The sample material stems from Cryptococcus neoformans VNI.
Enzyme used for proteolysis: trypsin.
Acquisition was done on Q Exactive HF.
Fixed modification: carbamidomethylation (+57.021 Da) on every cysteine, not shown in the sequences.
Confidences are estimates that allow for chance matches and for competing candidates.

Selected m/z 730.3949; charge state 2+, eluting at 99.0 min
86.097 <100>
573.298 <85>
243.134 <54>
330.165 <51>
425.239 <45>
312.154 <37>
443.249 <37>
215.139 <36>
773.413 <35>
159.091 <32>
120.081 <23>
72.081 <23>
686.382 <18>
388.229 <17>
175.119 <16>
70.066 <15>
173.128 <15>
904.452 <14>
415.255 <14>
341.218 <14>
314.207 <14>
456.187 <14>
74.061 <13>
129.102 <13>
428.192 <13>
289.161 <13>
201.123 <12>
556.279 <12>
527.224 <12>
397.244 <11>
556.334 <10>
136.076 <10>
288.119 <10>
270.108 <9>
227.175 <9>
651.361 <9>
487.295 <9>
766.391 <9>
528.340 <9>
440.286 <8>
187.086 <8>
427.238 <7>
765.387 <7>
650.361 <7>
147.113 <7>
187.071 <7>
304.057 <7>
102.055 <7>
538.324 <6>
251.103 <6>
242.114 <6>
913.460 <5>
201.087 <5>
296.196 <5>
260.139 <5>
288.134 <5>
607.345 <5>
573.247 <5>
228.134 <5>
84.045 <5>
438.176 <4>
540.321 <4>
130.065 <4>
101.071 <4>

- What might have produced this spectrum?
  IESILMSLPETAR (confidence 99%)

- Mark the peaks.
  L/I immonium: 86.097
y5: 573.298
b2: 243.134
b3: 330.165
b4-18: 425.239
b3-18: 312.154
b4: 443.249
a2: 215.139
y7: 773.413
y6: 686.382
y1: 175.119
P immonium: 70.066
int(SI-28): 173.128
y8: 904.452
a4: 415.255
int(SIL): 314.207
T immonium: 74.061
int(SI): 201.123
b5: 556.334
int(IL): 227.175
a5: 528.340
E immonium: 102.055
b5-18: 538.324
int(SIL-18): 296.196
E-18 immonium: 84.045
Probably mixed in: EGTWAFDYVVNR (2+), giving b2 187.071, b3 288.119, y2 289.161, y3 388.229, y4 487.295, y5 650.361, y6 765.387